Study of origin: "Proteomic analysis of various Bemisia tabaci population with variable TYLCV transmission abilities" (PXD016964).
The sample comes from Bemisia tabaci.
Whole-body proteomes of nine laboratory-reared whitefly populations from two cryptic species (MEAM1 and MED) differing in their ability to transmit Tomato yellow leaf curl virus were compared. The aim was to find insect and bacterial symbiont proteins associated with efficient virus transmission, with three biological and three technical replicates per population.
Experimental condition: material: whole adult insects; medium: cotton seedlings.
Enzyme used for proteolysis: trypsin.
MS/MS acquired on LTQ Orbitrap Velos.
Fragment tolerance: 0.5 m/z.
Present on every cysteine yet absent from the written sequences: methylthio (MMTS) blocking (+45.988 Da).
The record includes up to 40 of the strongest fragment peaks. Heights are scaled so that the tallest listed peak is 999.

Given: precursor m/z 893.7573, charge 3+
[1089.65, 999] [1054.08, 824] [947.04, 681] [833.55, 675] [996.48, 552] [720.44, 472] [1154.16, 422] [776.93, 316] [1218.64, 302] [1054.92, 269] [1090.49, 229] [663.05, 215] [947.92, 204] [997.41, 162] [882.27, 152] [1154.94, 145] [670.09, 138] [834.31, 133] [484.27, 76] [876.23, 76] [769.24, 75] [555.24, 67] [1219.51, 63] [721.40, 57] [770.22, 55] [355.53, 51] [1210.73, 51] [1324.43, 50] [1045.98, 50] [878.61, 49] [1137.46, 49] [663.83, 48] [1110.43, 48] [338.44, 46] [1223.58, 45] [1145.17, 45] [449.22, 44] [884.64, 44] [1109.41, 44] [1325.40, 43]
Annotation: y11+ = 1324.43 | y11++ = 663.05 | y12++ +D = 720.44 | y13++ +L = 776.93 | y14++ +I = 833.55 | y16++ +NI = 947.04 | y17++ +V = 996.48 | y18++ +D = 1054.08 | y19++ +A = 1089.65 | y20++ +E = 1154.16 | y21++ +E = 1218.64 | y20-H2O++ = 1145.17 | b4-H2O+ = 484.27 | b5-H2O+ = 555.24 | b7-H2O+ = 769.24 | b10-H2O+ = 1109.41 | b10-NH3+ = 1110.43 | b6-H2O+ or b12-NH3++ = 670.09 | y11+ isotope = 1325.40
Assignment: ENEEADVNIILDPNHGWLEQESK (99%)
PTMs: none
Theoretical neutral mass: 2678.2460 Da
Bond coverage: 10 of 22
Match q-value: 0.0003
Observed mass: 2678.250 Da
Residues whose order the peaks leave open: E1-N2, N8-I9, P13-K23